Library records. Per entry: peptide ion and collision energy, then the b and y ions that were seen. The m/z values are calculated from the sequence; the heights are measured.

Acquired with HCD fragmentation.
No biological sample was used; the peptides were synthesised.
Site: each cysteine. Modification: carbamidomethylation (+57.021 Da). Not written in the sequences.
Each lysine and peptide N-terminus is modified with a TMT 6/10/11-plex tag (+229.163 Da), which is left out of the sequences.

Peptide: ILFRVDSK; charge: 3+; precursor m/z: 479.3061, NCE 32
232.158 [20] y2²⁺; 343.254 [160] b1; 376.276 [130] y1; 380.258 [230] b4²⁺; 417.256 [20] y5²⁺; 429.792 [30] b5²⁺
456.338 [340] b2; 463.308 [759] y2; 487.305 [999] b6²⁺; 490.790 [50] y6²⁺; 530.821 [30] b7²⁺; 547.332 [230] y7²⁺
578.335 [390] y3; 603.407 [140] b3; 677.403 [220] y4; 973.603 [20] b6

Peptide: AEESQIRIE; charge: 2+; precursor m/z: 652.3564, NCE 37
148.060 [60] y1; 261.145 [100] y2; 301.207 [330] b1; 417.246 [80] y3; 430.250 [220] b2; 522.288 [999] b7²⁺
530.330 [60] y4; 559.292 [310] b3; 578.830 [110] b8²⁺; 646.325 [230] b4; 745.420 [270] y6; 774.383 [599] b5
874.463 [190] y7; 887.467 [170] b6; 1003.505 [150] y8

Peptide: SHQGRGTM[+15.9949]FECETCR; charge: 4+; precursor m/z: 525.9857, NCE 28
175.119 [230] y1; 218.602 [20] y3²⁺; 227.634 [70] b2²⁺; 284.826 [10] b6³⁺; 291.664 [50] b3²⁺; 317.202 [30] b1
318.509 [120] b7³⁺; 335.150 [120] y2; 363.139 [50] y5²⁺; 367.520 [490] b8³⁺; 398.225 [20] b5²⁺; 416.543 [30] b9³⁺
426.736 [20] b6²⁺; 436.197 [400] y3; 454.261 [140] b2; 459.557 [70] b10³⁺; 477.259 [290] b7²⁺; 550.777 [999] b8²⁺
565.240 [400] y4; 624.311 [330] b9²⁺; 688.833 [230] b10²⁺; 725.271 [869] y5; 760.308 [40] y12²⁺; 768.848 [20] b11²⁺
854.313 [130] y6; 1001.382 [40] y7

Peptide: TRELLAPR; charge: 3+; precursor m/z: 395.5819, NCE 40
136.589 [20] y2²⁺; 172.108 [10] y3²⁺; 175.119 [999] y1; 244.163 [220] b2²⁺; 272.172 [400] y2; 308.684 [230] b3²⁺
331.218 [160] b1; 343.209 [400] y3; 365.226 [260] b4²⁺; 421.768 [240] b5²⁺; 427.764 [20] y7²⁺; 456.293 [519] y4
457.287 [190] b6²⁺; 487.319 [40] b2; 569.377 [210] y5; 616.362 [30] b3; 698.420 [150] y6; 729.446 [90] b4
842.530 [60] b5

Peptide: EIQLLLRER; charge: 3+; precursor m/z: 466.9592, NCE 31
175.119 [529] y1; 230.635 [10] y3²⁺; 287.177 [60] y4²⁺; 304.162 [120] y2; 343.719 [90] y5²⁺; 359.213 [240] b1
460.263 [60] y3; 464.290 [90] y7²⁺; 472.297 [659] b2; 520.832 [370] y8²⁺; 548.358 [290] b7²⁺; 573.347 [160] y4
600.355 [999] b3; 612.879 [549] b8²⁺; 686.431 [120] y5; 713.440 [549] b4; 799.515 [40] y6; 826.524 [130] b5
927.573 [20] y7; 939.608 [20] b6

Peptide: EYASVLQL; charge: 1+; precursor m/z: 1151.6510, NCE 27
260.160 [20] y2; 359.213 [160] b1; 373.245 [20] y3; 522.276 [210] b2; 593.313 [370] b3; 680.345 [460] b4
779.414 [939] b5; 793.445 [20] y7; 892.498 [999] b6; 1020.556 [679] b7

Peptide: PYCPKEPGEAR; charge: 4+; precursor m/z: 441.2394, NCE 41
175.119 [569] y1; 246.156 [669] y2; 265.140 [70] y5²⁺; 375.199 [40] y3; 432.220 [170] y4; 490.286 [999] b2
508.290 [110] y7²⁺; 529.273 [959] y5; 552.817 [20] b5²⁺; 556.817 [380] y8²⁺; 617.339 [20] b6²⁺; 636.832 [90] y9²⁺
650.317 [60] b3; 658.315 [80] y6; 718.364 [20] y10²⁺

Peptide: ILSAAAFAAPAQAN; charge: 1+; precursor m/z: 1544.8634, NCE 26
343.254 [20] b1; 456.338 [40] b2; 500.246 [170] y5; 543.370 [30] b3; 571.283 [70] y6; 614.407 [50] b4
642.321 [10] y7; 685.445 [130] b5; 756.482 [200] b6; 789.389 [20] y8; 860.426 [20] y9; 903.550 [290] b7
974.587 [430] b8; 1045.624 [999] b9; 1213.714 [40] b11; 1341.773 [50] b12; 1412.810 [70] b13

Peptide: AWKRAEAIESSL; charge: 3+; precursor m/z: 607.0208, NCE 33
132.102 [762] y1; 219.134 [999] y2; 301.207 [53] b1; 306.166 [131] y3; 422.776 [39] b3²⁺; 500.826 [66] b4²⁺
600.866 [223] b6²⁺; 636.385 [302] b7²⁺; 692.927 [276] b8²⁺; 757.448 [880] b9²⁺; 800.964 [644] b10²⁺; 844.480 [355] b11²⁺